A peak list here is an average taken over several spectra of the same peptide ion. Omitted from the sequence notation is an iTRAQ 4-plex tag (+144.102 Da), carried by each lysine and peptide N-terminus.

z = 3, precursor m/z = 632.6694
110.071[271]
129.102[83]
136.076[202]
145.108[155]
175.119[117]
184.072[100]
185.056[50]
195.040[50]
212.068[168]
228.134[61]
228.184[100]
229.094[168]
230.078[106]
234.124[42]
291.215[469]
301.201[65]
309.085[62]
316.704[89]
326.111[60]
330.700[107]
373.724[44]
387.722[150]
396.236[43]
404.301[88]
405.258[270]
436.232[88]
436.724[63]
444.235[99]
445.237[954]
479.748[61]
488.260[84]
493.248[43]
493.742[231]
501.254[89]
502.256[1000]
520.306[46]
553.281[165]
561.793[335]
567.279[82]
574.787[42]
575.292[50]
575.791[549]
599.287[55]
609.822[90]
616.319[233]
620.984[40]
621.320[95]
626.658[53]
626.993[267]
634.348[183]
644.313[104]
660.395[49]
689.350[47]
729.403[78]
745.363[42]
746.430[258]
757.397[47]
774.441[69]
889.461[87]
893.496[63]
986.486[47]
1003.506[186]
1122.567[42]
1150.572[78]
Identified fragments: y1 +K 291.215, y2 +N 405.258, y5 +INN 746.430, y6 +F 893.496, y8 +DN 1122.567, y8^2 561.793, b3 +KNE 660.395, b3^2 330.700, b4 +N 774.441, b4^2 387.722, b5 +D 889.461, b5^2 445.237, b6 +N 1003.506, b6^2 502.256, b7 +F 1150.572, b7^2 575.791, b9^2 +IN 689.350, y4-17 616.319, y5-17 729.403, y8-17^2 553.281, b5-18^2 436.232, b5-17^2 436.724, b6-17 986.486, b6-18^2 493.248, b6-17^2 493.742, b7-17^2 567.279, prec-17^3 626.993, internal IN 228.134, internal NN 229.094, internal ND 230.078, cleaved tag 145.108
Interpretation: KNENDNFINNNK (0.99)
Formula: C72[13C]9H130N23[15N]3O26

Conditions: Sample origin: Plasmodium falciparum. Which fragmentation method? HCD.